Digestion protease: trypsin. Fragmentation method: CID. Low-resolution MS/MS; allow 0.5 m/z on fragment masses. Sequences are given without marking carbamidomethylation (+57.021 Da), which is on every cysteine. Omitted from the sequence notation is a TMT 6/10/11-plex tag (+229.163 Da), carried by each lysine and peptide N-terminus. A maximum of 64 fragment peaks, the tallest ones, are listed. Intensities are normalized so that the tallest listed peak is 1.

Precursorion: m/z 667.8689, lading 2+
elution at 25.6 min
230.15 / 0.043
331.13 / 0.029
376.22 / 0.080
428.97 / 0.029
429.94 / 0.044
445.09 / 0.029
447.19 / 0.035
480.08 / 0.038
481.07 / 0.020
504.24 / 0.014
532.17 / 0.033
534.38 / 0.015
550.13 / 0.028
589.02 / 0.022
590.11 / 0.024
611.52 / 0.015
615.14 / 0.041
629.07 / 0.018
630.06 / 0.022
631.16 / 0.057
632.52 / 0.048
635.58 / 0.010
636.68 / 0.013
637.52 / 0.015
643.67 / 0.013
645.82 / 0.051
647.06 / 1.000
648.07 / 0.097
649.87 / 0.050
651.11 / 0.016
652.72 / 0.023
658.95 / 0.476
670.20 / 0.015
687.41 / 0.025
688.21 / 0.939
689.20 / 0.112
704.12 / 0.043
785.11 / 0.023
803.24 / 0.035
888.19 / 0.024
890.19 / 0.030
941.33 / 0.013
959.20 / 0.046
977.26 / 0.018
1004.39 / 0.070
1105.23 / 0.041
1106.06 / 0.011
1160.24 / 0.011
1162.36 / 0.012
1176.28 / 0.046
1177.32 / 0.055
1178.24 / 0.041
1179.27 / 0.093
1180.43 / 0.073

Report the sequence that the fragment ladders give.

The neutral mass calculated from the precursor m/z 667.8689 and charge 2+ is 1333.723 Da.

y ions: C-terminus first, starting mass water plus a proton (19.018):
y1 376.22: +357.20 = K(+229.16)
y2 447.19: +70.97 = A
y4 631.16: +183.97 = perhaps A + L/I, or P + S (order unknown)
y5 688.21: +57.05 = G
y6 803.24: +115.03 = D
y7 890.19: +86.95 = S
y8 1004.39: +114.20 = N
MH+ minus the last y ion: 330.34 = T with the terminal +229.16

b series, read from the N-terminus, starting from a proton (1.007):
b1 331.13: +330.12 = T with the terminal +229.16
b2 445.09: +113.96 = N
b3 532.17: +87.08 = S
b4 647.06: +114.89 = D
b5 704.12: +57.06 = G
b7 888.19: +184.07 = perhaps A + L/I, or P + S (order unknown)
b8 959.20: +71.01 = A
Going from the last b ion to the whole peptide (MH+ minus water): 357.52 = K(+229.16)

Together the steps give TNSDG{184.07}AK, with each open stretch written as its mass.

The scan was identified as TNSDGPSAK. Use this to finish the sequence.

PS weighs 184.085, for the gap of 184.07.
Peptide mass: 1333.724 Da (calculated).

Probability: 99%
Peak identities:
y_1: 376.22
y_2: 447.19
y_4: 631.16
y_5: 688.21
y_6: 803.24
y_7: 890.19
y_8: 1004.39
b_1: 331.13
b_2: 445.09
b_3: 532.17
b_4: 647.06
b_5: 704.12
b_7: 888.19
b_8: 959.20
y_6-H2O: 785.11
b_4-NH3: 630.06
prec-H2O++: 658.95
b_4 M+1: 648.07
y_5 M+1: 689.20